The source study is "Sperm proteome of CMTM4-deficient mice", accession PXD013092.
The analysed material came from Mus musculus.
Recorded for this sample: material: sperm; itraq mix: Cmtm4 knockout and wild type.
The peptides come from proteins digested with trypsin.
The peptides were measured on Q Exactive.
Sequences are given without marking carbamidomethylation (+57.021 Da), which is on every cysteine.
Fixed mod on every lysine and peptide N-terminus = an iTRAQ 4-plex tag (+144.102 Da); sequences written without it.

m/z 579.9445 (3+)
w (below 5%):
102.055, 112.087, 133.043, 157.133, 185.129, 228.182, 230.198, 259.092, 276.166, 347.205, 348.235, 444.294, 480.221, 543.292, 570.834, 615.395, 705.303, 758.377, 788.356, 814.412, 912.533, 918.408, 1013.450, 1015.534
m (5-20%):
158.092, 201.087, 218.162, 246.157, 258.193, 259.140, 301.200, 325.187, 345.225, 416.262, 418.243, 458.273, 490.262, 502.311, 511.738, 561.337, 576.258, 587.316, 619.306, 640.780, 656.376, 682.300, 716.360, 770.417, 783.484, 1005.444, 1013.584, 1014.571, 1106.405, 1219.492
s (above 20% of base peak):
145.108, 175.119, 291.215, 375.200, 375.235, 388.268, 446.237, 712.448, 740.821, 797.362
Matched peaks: 175.119 y1, 740.821 y12²⁺, 145.108 tag ion, 375.235 y3, 682.300 b10²⁺, 511.738 y8²⁺, 619.306 y5, 587.316 b4, 458.273 b3, 490.262 y4, 640.780 y10²⁺, 1005.444 y8-NH3, 716.360 b5, 158.092 y1-NH3, 576.258 y9²⁺, 258.193 b1, 259.140 y2-NH3, 705.303 y11²⁺, 230.198 a1, 758.377 y6-NH3, 133.043 immonium C(cam), 276.166 y2, 102.055 immonium E, 918.408 y7-NH3, 112.087 immonium R-NH3
Matches:
- LAEEESCREDVTR: confident
Mods: only the fixed ones
Calculated mass: 1736.8121 Da
Intensity explained: 32%
Bond coverage: 10 of 12
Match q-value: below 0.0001
Protein's organism: Mus musculus